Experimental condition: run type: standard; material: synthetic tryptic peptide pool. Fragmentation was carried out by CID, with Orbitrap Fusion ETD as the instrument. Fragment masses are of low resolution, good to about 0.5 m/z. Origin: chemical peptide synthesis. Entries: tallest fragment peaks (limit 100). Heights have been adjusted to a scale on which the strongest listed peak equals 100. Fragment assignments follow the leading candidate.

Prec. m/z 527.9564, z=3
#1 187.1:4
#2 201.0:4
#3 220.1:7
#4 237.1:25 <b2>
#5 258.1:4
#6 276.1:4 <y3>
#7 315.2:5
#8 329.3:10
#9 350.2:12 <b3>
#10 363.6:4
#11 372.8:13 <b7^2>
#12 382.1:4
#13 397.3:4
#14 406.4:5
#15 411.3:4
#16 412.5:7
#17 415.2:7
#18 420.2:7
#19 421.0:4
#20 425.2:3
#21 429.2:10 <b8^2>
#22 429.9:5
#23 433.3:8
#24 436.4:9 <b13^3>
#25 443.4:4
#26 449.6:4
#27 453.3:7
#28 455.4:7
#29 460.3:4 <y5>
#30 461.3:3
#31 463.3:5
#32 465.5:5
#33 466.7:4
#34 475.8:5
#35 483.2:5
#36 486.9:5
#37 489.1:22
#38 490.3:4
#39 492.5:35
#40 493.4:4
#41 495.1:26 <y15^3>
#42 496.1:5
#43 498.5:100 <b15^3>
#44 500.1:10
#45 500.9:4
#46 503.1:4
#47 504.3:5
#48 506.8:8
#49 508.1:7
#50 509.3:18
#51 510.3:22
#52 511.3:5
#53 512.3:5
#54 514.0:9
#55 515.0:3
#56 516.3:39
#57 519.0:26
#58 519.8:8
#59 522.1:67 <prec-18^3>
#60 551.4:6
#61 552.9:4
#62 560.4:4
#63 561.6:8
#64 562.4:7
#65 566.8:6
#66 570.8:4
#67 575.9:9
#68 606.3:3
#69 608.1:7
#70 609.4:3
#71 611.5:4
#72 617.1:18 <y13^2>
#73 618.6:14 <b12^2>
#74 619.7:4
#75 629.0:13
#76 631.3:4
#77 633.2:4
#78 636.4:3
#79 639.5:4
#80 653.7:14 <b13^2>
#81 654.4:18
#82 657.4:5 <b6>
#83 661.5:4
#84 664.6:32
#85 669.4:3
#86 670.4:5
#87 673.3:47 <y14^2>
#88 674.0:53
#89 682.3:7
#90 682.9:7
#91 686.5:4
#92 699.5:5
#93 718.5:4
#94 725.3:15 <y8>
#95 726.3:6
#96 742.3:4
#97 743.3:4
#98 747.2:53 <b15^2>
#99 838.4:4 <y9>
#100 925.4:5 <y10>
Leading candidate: VHLIGHSLGAHLAGEA
How sure: very high
Modified residues: none
Elemental formula: C70H112N22O20
Matched intensity: 41%
Bonds covered: 10 of 15
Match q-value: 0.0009
Specificity: one end was not made by the enzyme
Order not shown by the fragments: I4-H6, G9-H11, G14-E15